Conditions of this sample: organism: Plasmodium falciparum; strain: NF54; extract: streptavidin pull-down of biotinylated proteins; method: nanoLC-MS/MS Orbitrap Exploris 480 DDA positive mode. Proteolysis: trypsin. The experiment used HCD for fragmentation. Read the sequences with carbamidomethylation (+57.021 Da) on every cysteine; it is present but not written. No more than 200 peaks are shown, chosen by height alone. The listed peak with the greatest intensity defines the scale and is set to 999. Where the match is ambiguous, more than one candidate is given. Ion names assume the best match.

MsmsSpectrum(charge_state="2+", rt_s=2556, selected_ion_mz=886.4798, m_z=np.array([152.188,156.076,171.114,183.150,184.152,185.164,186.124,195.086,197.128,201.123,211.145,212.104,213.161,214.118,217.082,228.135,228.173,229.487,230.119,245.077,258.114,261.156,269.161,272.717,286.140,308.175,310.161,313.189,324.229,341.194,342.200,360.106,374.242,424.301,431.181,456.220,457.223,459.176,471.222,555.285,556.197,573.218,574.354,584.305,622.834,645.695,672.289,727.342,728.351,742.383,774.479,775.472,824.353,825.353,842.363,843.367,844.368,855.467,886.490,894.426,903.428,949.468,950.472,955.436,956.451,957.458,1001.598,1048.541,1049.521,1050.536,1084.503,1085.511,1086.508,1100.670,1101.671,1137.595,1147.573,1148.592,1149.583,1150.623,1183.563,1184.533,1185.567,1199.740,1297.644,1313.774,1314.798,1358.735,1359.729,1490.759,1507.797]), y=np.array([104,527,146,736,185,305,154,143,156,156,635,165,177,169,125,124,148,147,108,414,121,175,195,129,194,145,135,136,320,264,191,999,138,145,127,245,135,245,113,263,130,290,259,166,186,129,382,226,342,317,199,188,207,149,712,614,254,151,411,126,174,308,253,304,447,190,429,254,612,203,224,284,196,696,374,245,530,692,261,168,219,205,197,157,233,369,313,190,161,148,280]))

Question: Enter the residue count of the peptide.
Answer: Peptide length = 16 residues.

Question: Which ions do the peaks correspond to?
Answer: 261.16 y2 +NK | 374.24 y3 +L | 574.35 y5 +SL | 774.48 y7 +SI | 1001.60 y9 +NL | 1100.67 y10 +V | 1199.74 y11 +V | 1313.77 y12 +N | 245.08 b2 +DE | 360.11 b3 +D | 459.18 b4 +V | 573.22 b5 +N | 672.29 b6 +V | 1085.51 b10 | 556.20 b5-NH3 | 217.08 a2 | 431.18 a4 | 313.19 int(VNV) | 1086.51 b10 13C | 1101.67 y10 13C

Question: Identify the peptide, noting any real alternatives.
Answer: DEDVNVVNLSISLLNK (confidence 99%)

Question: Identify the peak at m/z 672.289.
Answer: m/z 672.289, ion b6, the first 6 residues (DEDVNV), charge 1+.

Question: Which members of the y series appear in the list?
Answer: y2, y3, y5, y7, y9, y10, y11 and y12.

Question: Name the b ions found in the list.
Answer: b2, b3, b4, b5, b6 and b10.